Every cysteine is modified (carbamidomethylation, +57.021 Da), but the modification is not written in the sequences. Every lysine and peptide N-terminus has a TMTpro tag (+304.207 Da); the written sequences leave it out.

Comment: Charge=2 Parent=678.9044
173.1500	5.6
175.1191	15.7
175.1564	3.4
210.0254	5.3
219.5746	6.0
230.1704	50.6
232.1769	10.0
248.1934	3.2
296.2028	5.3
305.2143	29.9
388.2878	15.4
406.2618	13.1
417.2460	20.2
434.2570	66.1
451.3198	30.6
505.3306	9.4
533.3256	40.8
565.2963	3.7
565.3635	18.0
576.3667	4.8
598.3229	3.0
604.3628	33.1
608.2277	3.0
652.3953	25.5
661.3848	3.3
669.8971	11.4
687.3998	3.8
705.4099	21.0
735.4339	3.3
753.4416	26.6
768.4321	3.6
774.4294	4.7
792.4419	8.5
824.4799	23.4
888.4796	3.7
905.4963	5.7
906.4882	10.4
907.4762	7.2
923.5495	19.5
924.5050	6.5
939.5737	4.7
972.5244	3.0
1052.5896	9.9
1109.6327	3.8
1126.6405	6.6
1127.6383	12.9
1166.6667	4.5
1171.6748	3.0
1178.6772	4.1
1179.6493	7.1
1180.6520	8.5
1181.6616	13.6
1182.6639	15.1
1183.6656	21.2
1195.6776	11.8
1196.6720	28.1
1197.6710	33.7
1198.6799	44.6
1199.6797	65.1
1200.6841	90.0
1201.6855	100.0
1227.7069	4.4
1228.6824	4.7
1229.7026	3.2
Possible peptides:
1. EVATSNK (very high, 99%)
PTMs: only the fixed ones
Calculated mass: 1355.7906 Da
Cleavages seen: 6 of 6
Measured neutral mass: 1355.794 Da
Residues whose order the peaks leave open: none
Annotated peaks:
  305.21 tag ion
  406.26 a1
  434.26 b1
  451.32 y1
  505.33 a2
  533.33 b2
  565.36 y2
  576.37 a3
  604.36 b3
  652.40 y3
  669.90 p-H2O 2+
  687.40 b4-H2O
  705.41 b4
  735.43 y4-H2O
  753.44 y4
  774.43 b5-H2O
  792.44 b5
  824.48 y5
  888.48 b6-H2O
  906.49 b6
  923.55 y6

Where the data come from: Source organism: Arabidopsis thaliana. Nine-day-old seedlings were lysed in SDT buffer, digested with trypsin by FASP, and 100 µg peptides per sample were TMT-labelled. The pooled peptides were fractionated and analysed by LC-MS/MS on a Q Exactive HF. The sample was digested using trypsin. Recorded with HCD fragmentation (instrument: Q Exactive HF).